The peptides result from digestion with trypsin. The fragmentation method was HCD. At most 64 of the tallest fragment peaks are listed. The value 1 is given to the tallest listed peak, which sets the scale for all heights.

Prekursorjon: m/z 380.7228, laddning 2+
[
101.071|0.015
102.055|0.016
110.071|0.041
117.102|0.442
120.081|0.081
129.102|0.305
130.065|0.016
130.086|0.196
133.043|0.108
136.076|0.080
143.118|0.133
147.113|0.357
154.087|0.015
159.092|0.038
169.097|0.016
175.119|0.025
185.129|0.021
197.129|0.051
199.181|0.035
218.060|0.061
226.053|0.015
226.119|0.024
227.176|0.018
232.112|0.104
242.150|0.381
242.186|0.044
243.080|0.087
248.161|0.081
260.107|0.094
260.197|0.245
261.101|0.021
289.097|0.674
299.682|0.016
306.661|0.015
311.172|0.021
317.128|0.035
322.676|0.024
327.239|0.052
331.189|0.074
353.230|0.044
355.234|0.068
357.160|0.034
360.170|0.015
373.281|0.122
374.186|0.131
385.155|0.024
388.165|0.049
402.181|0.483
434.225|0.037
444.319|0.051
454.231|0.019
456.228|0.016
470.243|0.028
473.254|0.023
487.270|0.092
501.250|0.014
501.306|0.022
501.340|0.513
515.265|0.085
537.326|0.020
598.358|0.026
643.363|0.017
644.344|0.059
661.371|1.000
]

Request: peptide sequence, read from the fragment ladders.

At charge 2+, a precursor m/z of 380.7228 gives a neutral mass of 759.431 Da.

From a start of water plus a proton (19.018), the y ions read from the C-terminal end:
y1 147.113: +128.095 = K
y2 260.197: +113.084 = L/I
y3 373.281: +113.084 = L/I
y4 444.319: +71.038 = A
y5 501.340: +57.021 = G
y6 661.371: +160.031 = C(+57.02)
The whole peptide (MH+) lies 99.07 above the last y ion, matching V

b ladder from the N-terminus, baseline proton = 1.007:
b2 260.107: +259.100 = possibly C(+57.02) + V, or M + Q
b3 317.128: +57.021 = G
b4 388.165: +71.037 = A
b5 501.250: +113.085 = L/I
MH+ minus water minus the last b ion: 241.18 = possibly K + L/I

The sequence assigned to this spectrum is VC(+57.02)GALIK, and its computed mass is 759.431 Da. The masses do not tell L from I, so that choice is not read from the ladders.

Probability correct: 99%
Peak annotations: 147.11 y1 | 260.20 y2 | 373.28 y3 | 444.32 y4 | 501.34 y5 | 661.37 y6 | 331.19 y6²⁺ | 260.11 b2 | 317.13 b3 | 388.17 b4 | 501.25 b5 | 129.10 y1-H2O | 130.09 y1-NH3 | 242.19 y2-H2O | 644.34 y6-NH3 | 322.68 y6-NH3²⁺ | 232.11 a2 | 360.17 a4 | 473.25 a5 | 185.13 int. AL | 199.18 int. LI-CO | 218.06 int. C(+57.02)G | 227.18 int. LI | 242.15 int. GAL | 289.10 int. C(+57.02)GA | 355.23 int. GALI | 402.18 int. C(+57.02)GAL | 133.04 Imm-C(cam)